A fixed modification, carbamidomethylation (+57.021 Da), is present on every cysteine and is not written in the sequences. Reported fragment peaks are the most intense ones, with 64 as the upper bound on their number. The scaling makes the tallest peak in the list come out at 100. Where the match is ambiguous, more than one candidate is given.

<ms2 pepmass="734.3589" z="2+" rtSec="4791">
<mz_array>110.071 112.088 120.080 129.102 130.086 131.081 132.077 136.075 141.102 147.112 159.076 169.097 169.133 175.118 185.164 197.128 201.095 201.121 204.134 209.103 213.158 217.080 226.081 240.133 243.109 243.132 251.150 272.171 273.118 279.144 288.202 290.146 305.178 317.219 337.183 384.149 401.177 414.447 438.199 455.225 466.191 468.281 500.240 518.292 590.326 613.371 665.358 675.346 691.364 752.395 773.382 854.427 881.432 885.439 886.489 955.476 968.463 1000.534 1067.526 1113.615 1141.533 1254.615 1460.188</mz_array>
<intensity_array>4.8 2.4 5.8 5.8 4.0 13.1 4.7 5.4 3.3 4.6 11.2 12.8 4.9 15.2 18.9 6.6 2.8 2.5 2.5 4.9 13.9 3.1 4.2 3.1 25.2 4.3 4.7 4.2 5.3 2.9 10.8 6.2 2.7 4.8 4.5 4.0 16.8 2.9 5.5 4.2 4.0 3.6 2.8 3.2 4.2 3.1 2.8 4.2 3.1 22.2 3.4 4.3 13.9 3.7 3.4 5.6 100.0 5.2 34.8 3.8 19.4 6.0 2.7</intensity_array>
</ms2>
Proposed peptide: SANQVSESFTELR
Probability correct: 99%
Alternatives: nothing close
Chemical formula: C61H98N18O24; Mass error: +2.1 ppm; Bond coverage: 10 of 12; Observed mass: 1466.703 Da; Order not shown by the fragments: S1-A2, T10-E11
Annotated peaks:
112.088	R-NH3 immonium
120.080	F immonium
131.081	a2
159.076	b2
175.118	y1
217.080	int. SE
243.109	int. NQ
243.132	int. EL
273.118	b3
288.202	y2
384.149	b4-NH3
401.177	b4
500.240	b5
518.292	y4
665.358	y5
752.395	y6
881.432	y7
968.463	y8
1067.526	y9
Another precursor seems to contribute: SAPVINNGSPTILGK/2 at m/z 734.41, with y1 147.112, y2 204.134, y3 317.219, b5 468.281, y10 1000.534, y11 1113.615

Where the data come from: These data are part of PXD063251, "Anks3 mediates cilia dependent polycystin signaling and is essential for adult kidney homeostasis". The material is from Mus musculus. Protease for the digest: trypsin. Acquisition instrument: Q Exactive Plus.